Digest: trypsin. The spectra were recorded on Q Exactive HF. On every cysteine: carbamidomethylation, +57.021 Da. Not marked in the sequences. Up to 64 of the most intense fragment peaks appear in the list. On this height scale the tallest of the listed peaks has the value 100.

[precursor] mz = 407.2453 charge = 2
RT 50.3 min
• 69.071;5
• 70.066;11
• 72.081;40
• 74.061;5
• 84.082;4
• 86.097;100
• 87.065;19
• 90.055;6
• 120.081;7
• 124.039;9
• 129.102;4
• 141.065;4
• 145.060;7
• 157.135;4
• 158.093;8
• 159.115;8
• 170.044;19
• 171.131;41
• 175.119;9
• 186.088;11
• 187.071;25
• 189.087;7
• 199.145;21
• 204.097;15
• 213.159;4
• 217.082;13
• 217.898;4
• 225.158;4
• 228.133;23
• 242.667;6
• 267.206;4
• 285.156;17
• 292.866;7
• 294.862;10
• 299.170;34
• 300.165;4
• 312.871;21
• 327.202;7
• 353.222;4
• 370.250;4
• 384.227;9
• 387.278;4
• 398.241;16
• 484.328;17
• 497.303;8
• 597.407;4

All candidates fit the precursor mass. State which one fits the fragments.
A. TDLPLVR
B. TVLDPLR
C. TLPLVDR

A
Compare the matched b and y ions: 6 for A, 1 for B and 1 for C.

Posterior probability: 0.85
Peak annotations:
86.097	immonium L/I
72.081	immonium V
484.328	y4
398.241	precursor-H2O^2
217.082	b2
70.066	immonium P
175.119	y1
158.093	y1-NH3
189.087	a2
242.667	y4^2
74.061	a1
370.250	y3-NH3
597.407	y5
387.278	y3